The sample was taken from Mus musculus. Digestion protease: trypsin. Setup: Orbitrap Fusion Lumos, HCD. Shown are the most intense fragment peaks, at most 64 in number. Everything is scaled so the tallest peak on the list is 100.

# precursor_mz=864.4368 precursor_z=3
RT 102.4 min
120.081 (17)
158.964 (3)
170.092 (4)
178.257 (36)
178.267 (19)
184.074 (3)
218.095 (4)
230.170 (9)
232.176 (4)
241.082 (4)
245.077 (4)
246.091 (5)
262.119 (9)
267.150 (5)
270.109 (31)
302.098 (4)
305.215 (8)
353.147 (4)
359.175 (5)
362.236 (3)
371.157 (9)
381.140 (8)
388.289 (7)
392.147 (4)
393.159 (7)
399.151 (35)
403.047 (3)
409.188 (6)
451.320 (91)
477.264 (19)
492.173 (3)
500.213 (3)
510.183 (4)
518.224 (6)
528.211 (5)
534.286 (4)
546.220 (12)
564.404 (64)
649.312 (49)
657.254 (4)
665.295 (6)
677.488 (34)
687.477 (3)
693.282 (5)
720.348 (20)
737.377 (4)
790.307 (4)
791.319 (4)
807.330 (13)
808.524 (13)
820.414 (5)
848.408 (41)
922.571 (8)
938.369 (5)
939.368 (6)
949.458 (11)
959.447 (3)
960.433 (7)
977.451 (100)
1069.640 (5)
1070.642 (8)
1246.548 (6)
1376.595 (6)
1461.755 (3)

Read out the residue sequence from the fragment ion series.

The precursor appears at m/z 864.4368 with charge 3+; its neutral mass is 2590.289 Da.

The y series is read from the C-terminus and starts from water plus a proton (19.018):
y1 451.320: +432.302 = K(+304.21)
y2 564.404: +113.084 = L/I
y3 677.488: +113.084 = L/I
y4 808.524: +131.036 = M
y5 922.571: +114.047 = N
y6 1069.640: +147.069 = F
Delta (MH+ - last y): 1521.66 = residues left unassigned

Starting from a proton (1.007), the b series reads from the N-terminus:
b1 362.236: +361.229 = G with the terminal +304.21
b2 477.264: +115.028 = D
b3 534.286: +57.022 = G
b4 649.312: +115.026 = D
b5 720.348: +71.036 = A
b6 848.408: +128.060 = Q
b7 977.451: +129.043 = E
b ion 1246.548: +269.097 = residues left unassigned

From b 1246.548, y 1069.640 and the neutral mass: 276.12 = maybe E + F; order not shown

Combined: [+304.2071]-GDGDAQE[269.097 Da][276.12 Da]FNMLLK[+304.2071]. These steps give only the mass of each gap. Mass does not tell L from I, so L stands for either.

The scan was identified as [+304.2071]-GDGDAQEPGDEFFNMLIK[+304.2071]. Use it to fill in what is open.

The gap of 269.097 is PGD, calculated 269.101.
The gap of 276.12 is EF, calculated 276.111.
Whole peptide: calculated 2590.287 Da, measured 2590.289.

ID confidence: 99%
Peaks accounted for:
b7: 977.451
y1: 451.320
y2: 564.404
b4: 649.312
b6: 848.408
EPGD internal: 399.151
y3: 677.488
PGD internal: 270.109
b5: 720.348
b2: 477.264
F immonium: 120.081
y4: 808.524
PGDEF internal: 546.220
a7: 949.458
FN internal: 262.119
cleaved tag: 305.215
y5: 922.571
FNM internal: 393.159
FFN internal: 409.188
b10: 1246.548
NM internal: 246.091
NML internal: 359.175
y6: 1069.640
a6: 820.414
GDE internal: 302.098
DEF internal: 392.147
b3: 534.286
NM-CO internal: 218.095
DE internal: 245.077
b1: 362.236
b7-H2O: 959.447